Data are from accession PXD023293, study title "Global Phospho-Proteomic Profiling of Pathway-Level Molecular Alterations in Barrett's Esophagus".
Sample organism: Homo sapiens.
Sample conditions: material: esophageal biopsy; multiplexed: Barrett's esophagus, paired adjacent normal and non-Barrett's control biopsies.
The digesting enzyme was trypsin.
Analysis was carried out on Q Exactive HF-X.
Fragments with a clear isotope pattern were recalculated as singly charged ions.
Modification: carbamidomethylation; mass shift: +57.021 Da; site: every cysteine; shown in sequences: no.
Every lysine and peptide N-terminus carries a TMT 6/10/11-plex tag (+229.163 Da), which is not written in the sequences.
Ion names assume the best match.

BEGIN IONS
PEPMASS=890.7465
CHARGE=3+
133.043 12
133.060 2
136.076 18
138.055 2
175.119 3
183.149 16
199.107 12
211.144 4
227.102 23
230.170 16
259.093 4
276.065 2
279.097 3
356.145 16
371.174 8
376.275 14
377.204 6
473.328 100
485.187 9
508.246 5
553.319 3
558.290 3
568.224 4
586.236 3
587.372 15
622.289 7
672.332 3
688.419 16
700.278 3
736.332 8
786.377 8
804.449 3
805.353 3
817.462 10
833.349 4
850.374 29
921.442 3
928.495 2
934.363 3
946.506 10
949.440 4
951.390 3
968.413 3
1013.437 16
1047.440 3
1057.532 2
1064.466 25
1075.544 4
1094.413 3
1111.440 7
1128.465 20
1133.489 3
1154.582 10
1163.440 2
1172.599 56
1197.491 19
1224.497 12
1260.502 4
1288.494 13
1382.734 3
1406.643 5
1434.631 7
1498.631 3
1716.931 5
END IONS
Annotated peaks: 376.275 is y1 +K | 473.328 is y2 +P | 587.372 is y3 +N | 688.419 is y4 +T | 817.462 is y5 +E | 946.506 is y6 +E | 1075.544 is y7 +E | 1172.599 is y8 +P | 1382.734 is y10 +PL | 377.204 is b1 +M(ox) | 508.246 is b2 +M | 622.289 is b3 +N | 736.332 is b4 +N | 850.374 is b5 +N | 1013.437 is b6 +Y | 1128.465 is b7 +D | 1288.494 is b8 +C | 1498.631 is b10 +PL | 928.495 is y6-18 | 1057.532 is y7-18 | 1154.582 is y8-18 | 558.290 is b3-64 | 672.332 is b4-64 | 786.377 is b5-64 | 833.349 is b5-17 | 949.440 is b6-64 | 1064.466 is b7-64 | 1111.440 is b7-17 | 1224.497 is b8-64 | 1434.631 is b10-64 | 1260.502 is a8 | 183.149 is int. PL-28 | 199.107 is int. PE-28 | 211.144 is int. PL | 227.102 is int. PE | 259.093 is int. EE | 276.065 is int. DC | 279.097 is int. YD | 356.145 is int. PEE | 371.174 is int. CPL | 485.187 is int. PEEE | 586.236 is int. PEEET | 700.278 is int. PEEETN | 133.043 is immonium C(cam) | 136.076 is immonium Y | 230.170 is whole tag
Candidate peptides:
1. M(ox)MNNNYDCPLPEEETNPK | 0.85
2. MM(ox)NNNYDCPLPEEETNPK | 0.10
Modified residues: oxidation on M1 | Cleavages seen: 16 of 17 | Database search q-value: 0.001 | Organism: Homo sapiens | Measured neutral mass: 2669.218 Da | Order not shown by the fragments: P9-L10